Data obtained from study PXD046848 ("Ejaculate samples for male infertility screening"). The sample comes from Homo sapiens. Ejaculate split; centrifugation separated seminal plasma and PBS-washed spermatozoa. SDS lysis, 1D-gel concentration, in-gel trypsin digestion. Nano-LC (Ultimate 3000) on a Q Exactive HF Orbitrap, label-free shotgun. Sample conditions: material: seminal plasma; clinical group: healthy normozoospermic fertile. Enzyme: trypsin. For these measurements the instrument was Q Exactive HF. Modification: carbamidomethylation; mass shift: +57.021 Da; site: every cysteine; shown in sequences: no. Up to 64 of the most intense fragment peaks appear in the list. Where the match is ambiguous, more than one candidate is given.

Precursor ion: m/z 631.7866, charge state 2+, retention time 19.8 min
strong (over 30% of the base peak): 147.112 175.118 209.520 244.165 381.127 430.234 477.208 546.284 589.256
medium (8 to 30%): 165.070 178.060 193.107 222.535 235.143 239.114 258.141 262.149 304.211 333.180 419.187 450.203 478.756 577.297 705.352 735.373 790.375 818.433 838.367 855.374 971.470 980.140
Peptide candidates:
- M(ox)CHLQFPGEK (confidence 0.99)
Modifications: oxidation on M1
Chemical formula: C54H83N15O16S2
Calculated monoisotopic mass: 1261.5584 Da
Precursor mass error: +0.2 ppm
Matched intensity: 28%
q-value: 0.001
Residues the ladder does not order: M1-H3, G8-E9
Peak assignments: [(147.112, "y1"), (333.180, "y3"), (430.234, "y4"), (577.297, "y5"), (705.352, "y6"), (818.433, "y7"), (258.141, "y2-H2O")]